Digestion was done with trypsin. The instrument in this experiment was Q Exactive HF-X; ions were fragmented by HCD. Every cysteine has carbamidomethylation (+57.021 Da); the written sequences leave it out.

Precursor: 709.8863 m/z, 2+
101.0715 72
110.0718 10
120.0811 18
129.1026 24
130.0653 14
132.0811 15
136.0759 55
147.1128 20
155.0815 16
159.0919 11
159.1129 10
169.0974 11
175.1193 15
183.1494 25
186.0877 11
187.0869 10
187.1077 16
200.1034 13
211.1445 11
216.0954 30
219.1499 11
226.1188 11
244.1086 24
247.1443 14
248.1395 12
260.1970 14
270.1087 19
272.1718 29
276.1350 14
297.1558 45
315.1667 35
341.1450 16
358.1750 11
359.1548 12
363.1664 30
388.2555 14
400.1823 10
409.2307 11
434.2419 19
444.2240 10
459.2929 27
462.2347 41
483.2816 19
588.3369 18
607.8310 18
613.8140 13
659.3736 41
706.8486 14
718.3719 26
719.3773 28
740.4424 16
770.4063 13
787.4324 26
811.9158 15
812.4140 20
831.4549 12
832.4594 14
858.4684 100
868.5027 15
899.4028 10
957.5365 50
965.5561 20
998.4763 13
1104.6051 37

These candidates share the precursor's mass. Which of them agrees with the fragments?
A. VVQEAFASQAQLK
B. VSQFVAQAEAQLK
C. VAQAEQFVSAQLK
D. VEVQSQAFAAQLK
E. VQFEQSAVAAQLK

B, that is, VSQFVAQAEAQLK. The matched b and y ions number 4 for A, 13 for B, 4 for C, 4 for D and 4 for E.

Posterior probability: 0.99
Peaks accounted for:
* 101.0715 = imm. Q
* 120.0811 = imm. F
* 129.1026 = y1-H2O+
* 147.1128 = y1+
* 159.1129 = a2+
* 169.0974 = b2-H2O+
* 187.1077 = b2+
* 200.1034 = int. AQ
* 219.1499 = int. FV-CO
* 247.1443 = int. FV
* 248.1395 = int. QF-CO
* 260.1970 = y2+
* 276.1350 = int. QF
* 297.1558 = b3-H2O+
* 315.1667 = b3+
* 363.1664 = int. SQF
* 388.2555 = y3+
* 400.1823 = int. AQAE
* 434.2419 = a4+
* 444.2240 = b4-H2O+
* 459.2929 = y4+
* 462.2347 = b4+
* 588.3369 = y5+
* 607.8310 = y11-H2O++
* 659.3736 = y6+
* 770.4063 = y7-NH3+
* 787.4324 = y7+
* 858.4684 = y8+
* 957.5365 = y9+
* 1104.6051 = y10+